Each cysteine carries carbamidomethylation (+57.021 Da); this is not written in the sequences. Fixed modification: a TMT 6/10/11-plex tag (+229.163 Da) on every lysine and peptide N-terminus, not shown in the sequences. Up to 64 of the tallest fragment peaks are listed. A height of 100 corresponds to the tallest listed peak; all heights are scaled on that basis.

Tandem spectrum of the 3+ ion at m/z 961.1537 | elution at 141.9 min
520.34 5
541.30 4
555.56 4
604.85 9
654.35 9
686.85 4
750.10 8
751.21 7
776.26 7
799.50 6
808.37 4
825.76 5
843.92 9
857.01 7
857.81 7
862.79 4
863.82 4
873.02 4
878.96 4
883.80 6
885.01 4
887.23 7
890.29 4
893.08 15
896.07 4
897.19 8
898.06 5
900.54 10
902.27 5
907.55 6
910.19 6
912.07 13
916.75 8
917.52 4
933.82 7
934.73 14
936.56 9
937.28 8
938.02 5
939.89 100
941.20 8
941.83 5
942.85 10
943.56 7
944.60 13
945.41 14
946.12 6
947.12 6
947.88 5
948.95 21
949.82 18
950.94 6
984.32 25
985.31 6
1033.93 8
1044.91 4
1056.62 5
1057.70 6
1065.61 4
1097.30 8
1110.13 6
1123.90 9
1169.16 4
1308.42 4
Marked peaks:
ion	m/z
b(8)++	604.85
b(9)++	654.35
b(10)-H3PO4++	686.85
y(5)	750.10
b(12)-H3PO4++	808.37
b(13)-H3PO4++	843.92
b(13)++	893.08
y(6)	897.19
y(6) 13C	898.06
b(14)-H3PO4++	900.54
y(15)-NH3++ or y(15)-H2O++	934.73
y(7)	984.32
y(7) 13C	985.31
y(8)	1097.30
b(17)++	1123.90
Best candidate: SQRDS[+79.9663]LIVVYQDAISFDDSGK
Reliability: moderate, 80%
Not ruled out: S[+79.9663]QRDSLIVVYQDAISFDDSGK - very weak, 20%
Localization is not certain.
From protein: Stonin-2 (Ston2, Q8BZ60)
Neutral mass: 2880.439 Da

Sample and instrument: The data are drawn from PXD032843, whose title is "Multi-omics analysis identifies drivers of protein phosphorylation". This sample is of Mus musculus origin. The sample: strain: Collaborative Cross strains (mixed in multiplex); material: liver; treatment: fasted 6 hours; extract: Fe-NTA phosphopeptide enrichment; multiplexed samples: male and female mice of 58 Collaborative Cross strains plus pooled reference. The protease here was trypsin. Dissociation method: CID. Fragment masses are of low resolution, good to about 0.5 m/z.